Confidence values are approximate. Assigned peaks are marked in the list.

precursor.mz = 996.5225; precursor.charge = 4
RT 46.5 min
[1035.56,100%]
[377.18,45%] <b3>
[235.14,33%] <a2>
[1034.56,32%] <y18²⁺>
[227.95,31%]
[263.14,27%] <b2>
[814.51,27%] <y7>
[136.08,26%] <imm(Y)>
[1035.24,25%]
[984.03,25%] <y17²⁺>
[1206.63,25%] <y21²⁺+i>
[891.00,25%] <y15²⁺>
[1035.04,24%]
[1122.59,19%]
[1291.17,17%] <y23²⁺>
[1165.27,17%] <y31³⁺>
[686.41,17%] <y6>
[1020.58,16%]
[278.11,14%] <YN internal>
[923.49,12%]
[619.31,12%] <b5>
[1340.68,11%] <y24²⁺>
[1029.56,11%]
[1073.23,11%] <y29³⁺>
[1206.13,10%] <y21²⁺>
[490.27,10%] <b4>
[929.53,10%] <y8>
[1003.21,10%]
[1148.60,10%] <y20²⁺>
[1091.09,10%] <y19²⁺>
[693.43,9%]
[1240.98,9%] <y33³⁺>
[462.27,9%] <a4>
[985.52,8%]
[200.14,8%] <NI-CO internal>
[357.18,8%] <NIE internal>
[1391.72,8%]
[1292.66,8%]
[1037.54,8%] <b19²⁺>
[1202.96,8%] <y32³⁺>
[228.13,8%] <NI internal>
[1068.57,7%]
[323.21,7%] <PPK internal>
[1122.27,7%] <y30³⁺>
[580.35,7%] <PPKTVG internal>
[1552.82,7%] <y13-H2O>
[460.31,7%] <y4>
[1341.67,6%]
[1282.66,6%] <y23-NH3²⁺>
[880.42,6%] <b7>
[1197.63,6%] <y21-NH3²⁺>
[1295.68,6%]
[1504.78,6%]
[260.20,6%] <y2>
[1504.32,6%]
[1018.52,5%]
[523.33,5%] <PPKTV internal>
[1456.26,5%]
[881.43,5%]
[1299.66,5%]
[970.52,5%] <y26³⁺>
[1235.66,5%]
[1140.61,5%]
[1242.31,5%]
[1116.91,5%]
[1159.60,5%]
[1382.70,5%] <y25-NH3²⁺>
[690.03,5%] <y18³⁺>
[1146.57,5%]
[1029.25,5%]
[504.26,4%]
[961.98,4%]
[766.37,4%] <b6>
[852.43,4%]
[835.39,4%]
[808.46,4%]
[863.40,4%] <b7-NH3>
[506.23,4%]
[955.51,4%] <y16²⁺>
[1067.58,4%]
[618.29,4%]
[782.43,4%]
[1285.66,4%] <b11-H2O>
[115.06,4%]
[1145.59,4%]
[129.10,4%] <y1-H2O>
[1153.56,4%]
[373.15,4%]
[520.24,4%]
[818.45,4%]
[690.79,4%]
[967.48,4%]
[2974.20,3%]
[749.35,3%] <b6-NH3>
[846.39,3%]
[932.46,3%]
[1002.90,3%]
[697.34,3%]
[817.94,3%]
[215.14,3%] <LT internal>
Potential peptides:
- VYNIEFNPPKTVGIDDLTGEPLIQREDDKPETVIK	50%
- VYNIEFNPPKTVGIDDLTGEPLIQREDDKPETVLK	50%
Mass alone cannot separate the I and L versions.

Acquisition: The study's record names Mus musculus and Heterocephalus glaber. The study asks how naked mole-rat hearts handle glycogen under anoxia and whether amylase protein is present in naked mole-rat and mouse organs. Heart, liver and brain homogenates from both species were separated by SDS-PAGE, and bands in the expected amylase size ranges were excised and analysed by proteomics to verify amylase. Proteolysis: trypsin. How were the spectra acquired? On Orbitrap Exploris 480, using HCD.